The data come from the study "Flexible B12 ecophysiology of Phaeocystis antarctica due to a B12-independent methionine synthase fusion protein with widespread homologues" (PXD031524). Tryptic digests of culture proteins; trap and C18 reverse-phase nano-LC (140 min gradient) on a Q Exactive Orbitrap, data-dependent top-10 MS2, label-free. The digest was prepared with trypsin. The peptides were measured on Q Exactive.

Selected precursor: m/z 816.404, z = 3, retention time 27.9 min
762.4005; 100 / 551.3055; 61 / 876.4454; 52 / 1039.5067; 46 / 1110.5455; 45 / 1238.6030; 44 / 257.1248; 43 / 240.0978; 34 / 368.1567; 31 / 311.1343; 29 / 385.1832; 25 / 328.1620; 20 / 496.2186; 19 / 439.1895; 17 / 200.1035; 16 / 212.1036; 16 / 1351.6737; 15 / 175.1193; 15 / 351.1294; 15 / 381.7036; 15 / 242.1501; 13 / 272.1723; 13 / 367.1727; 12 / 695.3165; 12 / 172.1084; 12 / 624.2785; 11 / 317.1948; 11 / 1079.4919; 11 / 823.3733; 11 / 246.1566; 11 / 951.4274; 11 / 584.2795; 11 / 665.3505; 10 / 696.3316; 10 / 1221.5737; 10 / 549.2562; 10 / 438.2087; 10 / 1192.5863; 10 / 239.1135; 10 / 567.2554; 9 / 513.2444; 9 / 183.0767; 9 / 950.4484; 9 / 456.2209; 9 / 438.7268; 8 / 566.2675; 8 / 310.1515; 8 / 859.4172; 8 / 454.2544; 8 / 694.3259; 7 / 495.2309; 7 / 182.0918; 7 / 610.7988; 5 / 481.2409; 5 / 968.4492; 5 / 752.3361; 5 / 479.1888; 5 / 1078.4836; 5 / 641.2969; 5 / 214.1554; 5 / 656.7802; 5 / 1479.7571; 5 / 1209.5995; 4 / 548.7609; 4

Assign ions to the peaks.
y1 +R = 175.1193, y2 +A = 246.1566, y3 +A = 317.1948, y4 +H = 454.2544, y5 +P = 551.3055, y6 +N = 665.3505, y7 +P = 762.4005, y7^2 = 381.7036, y8 +N = 876.4454, y8^2 = 438.7268, y9 +Y = 1039.5067, y10 +A = 1110.5455, y11 +Q = 1238.6030, y13 +QI = 1479.7571, b2 +QA = 200.1035, b3 +Q = 328.1620, b4 +Q = 456.2209, b5 +Q = 584.2795, b8 +QQQ = 968.4492, b10 +QI = 1209.5995, y8-NH3 = 859.4172, y11-NH3 = 1221.5737, b2-H2O = 182.0918, b2-NH3 = 183.0767, b3-H2O = 310.1515, b3-NH3 = 311.1343, b4-H2O = 438.2087, b4-NH3 = 439.1895, b5-H2O = 566.2675, b5-NH3 = 567.2554, b6-H2O = 694.3259, b6-NH3 = 695.3165, b7-NH3 = 823.3733, b8-H2O = 950.4484, b8-NH3 = 951.4274, b9-NH3 = 1079.4919, a2 = 172.1084, int NP = 212.1036, int QI-CO = 214.1554, int QI = 242.1501, int QQ = 257.1248, int QQQ = 385.1832, int QQQQ = 513.2444

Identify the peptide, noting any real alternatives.
#1 QAQQQQQQQIQAYNPNPHAAR - 99%

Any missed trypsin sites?
No missed sites.